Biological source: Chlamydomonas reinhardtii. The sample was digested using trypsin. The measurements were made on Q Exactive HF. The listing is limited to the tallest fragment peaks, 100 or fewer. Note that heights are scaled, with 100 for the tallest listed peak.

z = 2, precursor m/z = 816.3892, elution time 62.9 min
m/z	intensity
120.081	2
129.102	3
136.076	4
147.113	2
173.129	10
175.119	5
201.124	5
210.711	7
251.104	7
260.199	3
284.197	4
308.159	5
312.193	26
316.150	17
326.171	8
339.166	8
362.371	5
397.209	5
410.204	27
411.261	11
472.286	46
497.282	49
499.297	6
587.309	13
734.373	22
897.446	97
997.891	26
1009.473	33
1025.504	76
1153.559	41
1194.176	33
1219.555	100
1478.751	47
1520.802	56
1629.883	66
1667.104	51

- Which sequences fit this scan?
  SLDYQQYFDSPLR
Assignment confidence: 0.99

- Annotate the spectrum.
  897.446: y7
1025.504: y8
472.286: y4
1153.559: y9
734.373: y6
316.150: b3
587.309: y5
173.129: a2
175.119: y1
201.124: b2
136.076: imm(Y)
120.081: imm(F)

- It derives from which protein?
  CR008 protein (CHLRE_03g169900v5, Q84X79), residues 238 to 250.

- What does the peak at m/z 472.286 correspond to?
  m/z 472.286 is due to y4, that is, the last 4 residues (SPLR), charge 1+.

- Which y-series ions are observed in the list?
  y1, y4, y5, y6, y7, y8 and y9.